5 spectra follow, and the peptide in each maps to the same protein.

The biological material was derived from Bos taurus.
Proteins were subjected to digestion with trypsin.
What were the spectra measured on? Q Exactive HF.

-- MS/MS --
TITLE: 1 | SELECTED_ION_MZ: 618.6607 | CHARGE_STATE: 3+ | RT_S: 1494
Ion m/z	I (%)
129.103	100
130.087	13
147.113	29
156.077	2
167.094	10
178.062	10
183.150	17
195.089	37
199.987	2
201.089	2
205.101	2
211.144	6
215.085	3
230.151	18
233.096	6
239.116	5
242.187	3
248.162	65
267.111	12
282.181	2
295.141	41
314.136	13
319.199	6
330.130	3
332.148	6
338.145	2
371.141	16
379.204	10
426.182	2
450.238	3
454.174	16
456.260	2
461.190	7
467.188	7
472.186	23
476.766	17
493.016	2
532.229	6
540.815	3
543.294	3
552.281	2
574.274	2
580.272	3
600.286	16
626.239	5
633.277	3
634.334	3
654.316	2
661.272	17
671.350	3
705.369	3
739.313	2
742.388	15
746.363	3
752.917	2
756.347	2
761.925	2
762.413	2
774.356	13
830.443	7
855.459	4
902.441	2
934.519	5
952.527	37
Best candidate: GHHEAELKPLAQSHATK (high)
Ion assignments: y1-H2O 129.103, y1-NH3 130.087, y1 147.113, a2 167.094, int(PL-CO) 183.150, b2 195.089, int(EA) 201.089, int(PL) 211.144, y2-H2O 230.151, int(HE-CO) 239.116, int(LK) 242.187, y2 248.162, int(HE) 267.111, int(PLA) 282.181, b3-H2O 314.136, y3 319.199, int(EAE) 330.130, b3 332.148, int(HEA) 338.145, y4 456.260, b4 461.190, int(HEAE) 467.188, y9²⁺ 476.766, b5 532.229, y10²⁺ 540.815, y5 543.294, a6 633.277, int(PLAQSH) 634.334, b6 661.272, y6 671.350, y7 742.388, a7 746.363, y14-H2O²⁺ 752.917, b7-H2O 756.347, y14²⁺ 761.925, b7 774.356, y15²⁺ 830.443, y9-H2O 934.519, y9 952.527

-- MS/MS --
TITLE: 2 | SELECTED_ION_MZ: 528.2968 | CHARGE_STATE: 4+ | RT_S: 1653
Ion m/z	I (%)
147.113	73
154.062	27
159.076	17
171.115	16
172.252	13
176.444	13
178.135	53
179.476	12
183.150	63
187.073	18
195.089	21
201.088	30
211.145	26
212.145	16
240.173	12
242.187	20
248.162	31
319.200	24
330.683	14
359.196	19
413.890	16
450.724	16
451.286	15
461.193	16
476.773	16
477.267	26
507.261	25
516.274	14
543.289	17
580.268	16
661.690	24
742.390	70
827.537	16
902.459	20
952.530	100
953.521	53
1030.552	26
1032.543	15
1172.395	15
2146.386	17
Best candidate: KKGHHEAELKPLAQSHATK (high)
Ion assignments: y1 147.113, int(PL-CO) 183.150, int(GH) 195.089, int(EA) 201.088, int(PL) 211.145, b2-NH3 240.173, int(LK) 242.187, y2 248.162, y3 319.200, b6²⁺ 359.196, b8-NH3²⁺ 450.724, b4 451.286, int(GHHE) 461.193, y9²⁺ 476.773, b9-NH3²⁺ 507.261, y5 543.289, y7 742.390, y9 952.530, b9 1030.552

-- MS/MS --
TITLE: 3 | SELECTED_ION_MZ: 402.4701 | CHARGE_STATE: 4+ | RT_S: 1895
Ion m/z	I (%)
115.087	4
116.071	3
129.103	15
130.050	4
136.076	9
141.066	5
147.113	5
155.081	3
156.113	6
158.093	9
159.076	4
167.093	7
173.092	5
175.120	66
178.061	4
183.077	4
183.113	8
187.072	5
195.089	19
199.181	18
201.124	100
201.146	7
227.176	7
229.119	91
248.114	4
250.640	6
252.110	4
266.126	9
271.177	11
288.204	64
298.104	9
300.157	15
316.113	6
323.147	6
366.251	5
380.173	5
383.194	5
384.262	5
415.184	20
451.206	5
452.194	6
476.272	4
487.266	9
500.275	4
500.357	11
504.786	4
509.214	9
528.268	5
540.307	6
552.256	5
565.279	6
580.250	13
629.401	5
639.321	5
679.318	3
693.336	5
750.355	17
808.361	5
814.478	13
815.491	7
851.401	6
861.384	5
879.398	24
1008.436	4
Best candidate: VEADIAGHGQEVLIR (high)
Ion assignments: y1-NH3 158.093, int(AD-CO) 159.076, int(GH-CO) 167.093, y1 175.120, int(AD) 187.072, int(GH) 195.089, int(LI-CO) 199.181, a2 201.124, y3²⁺ 201.146, int(LI) 227.176, b2 229.119, int(GHG) 252.110, int(AGH) 266.126, y2-NH3 271.177, y2 288.204, int(EAD-H2O) 298.104, b3 300.157, int(EAD) 316.113, int(HGQ) 323.147, y3-NH3 384.262, b4 415.184, y8²⁺ 476.272, a5 500.275, y4 500.357, y9²⁺ 504.786, b5 528.268, y10²⁺ 540.307, y5 629.401, y7 814.478

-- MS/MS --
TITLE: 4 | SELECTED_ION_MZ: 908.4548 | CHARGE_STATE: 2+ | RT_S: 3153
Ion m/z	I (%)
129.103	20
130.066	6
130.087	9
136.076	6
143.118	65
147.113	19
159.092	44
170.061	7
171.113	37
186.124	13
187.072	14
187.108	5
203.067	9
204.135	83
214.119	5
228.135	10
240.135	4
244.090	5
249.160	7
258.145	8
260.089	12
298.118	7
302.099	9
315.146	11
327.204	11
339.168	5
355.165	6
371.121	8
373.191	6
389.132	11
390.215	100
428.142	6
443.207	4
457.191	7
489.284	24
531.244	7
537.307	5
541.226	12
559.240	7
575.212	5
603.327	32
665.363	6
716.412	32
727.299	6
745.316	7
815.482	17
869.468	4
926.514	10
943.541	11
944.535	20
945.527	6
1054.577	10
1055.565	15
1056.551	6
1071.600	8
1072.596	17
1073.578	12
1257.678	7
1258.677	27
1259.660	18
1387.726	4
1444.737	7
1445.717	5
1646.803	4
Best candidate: GLSDGEWQQVLNVWGK (high)
Ion assignments: y1-H2O 129.103, y1-NH3 130.087, a2 143.118, y1 147.113, imm W 159.092, b2 171.113, y2-H2O 186.124, int(GE) 187.072, y2-NH3 187.108, int(SD) 203.067, y2 204.135, int(NV) 214.119, int(QV) 228.135, b3-H2O 240.135, b3 258.145, int(SDG) 260.089, int(DGE) 302.099, int(WQ) 315.146, int(VLN) 327.204, b4-H2O 355.165, y3-NH3 373.191, int(SDGE) 389.132, y3 390.215, int(WQQ) 443.207, y4 489.284, a6 531.244, b6-H2O 541.226, b6 559.240, y5 603.327, y6 716.412, b7 745.316, y7 815.482, y8-NH3 926.514, y8 943.541, y9-NH3 1054.577, y9 1071.600, y10 1257.678

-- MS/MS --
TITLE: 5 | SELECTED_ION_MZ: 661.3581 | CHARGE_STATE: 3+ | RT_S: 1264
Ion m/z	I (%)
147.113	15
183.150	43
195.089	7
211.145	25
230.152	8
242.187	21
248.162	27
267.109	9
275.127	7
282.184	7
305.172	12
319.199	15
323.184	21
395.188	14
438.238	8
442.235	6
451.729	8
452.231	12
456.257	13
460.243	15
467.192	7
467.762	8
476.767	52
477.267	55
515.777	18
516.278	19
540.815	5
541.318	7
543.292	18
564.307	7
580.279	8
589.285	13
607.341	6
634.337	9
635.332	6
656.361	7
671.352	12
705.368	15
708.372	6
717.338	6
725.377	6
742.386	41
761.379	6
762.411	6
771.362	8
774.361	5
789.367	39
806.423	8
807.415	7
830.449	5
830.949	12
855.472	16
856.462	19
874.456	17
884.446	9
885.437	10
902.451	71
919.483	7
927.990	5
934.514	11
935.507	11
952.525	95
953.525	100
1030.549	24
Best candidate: KGHHEAELKPLAQSHATK (high)
Ion assignments: y1 147.113, int(PL-CO) 183.150, int(GH) 195.089, int(PL) 211.145, y2-H2O 230.152, int(LK) 242.187, y2 248.162, int(HE) 267.109, int(HH) 275.127, int(PLA) 282.184, b3-H2O 305.172, y3 319.199, b3 323.184, b7²⁺ 395.188, b4-H2O 442.235, b8²⁺ 451.729, y4 456.257, b4 460.243, int(HEAE) 467.192, y9-H2O²⁺ 467.762, y9²⁺ 476.767, y9²⁺ 13C 477.267, b9²⁺ 515.777, b9²⁺ 13C 516.278, y10²⁺ 540.815, y10²⁺ 13C 541.318, y5 543.292, b10²⁺ 564.307, b5 589.285, int(PLAQSH) 634.337, b12²⁺ 656.361, y6 671.352, y7 742.386, b7-H2O 771.362, b7 789.367, y15²⁺ 830.449, y8 855.472, a8 874.456, b8-H2O 884.446, b8 902.451, y9-H2O 934.514, y9-NH3 935.507, y9 952.525, y9 13C 953.525, b9 1030.549

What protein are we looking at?
Myoglobin (MB, P68082, Equus caballus).

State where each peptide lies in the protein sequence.
GLSDGEWQQVLNVWGK (2-17), VEADIAGHGQEVLIR (18-32), KKGHHEAELKPLAQSHATK (79-97), KGHHEAELKPLAQSHATK (80-97), GHHEAELKPLAQSHATK (81-97).

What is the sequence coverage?
32% (50 of 154 residues).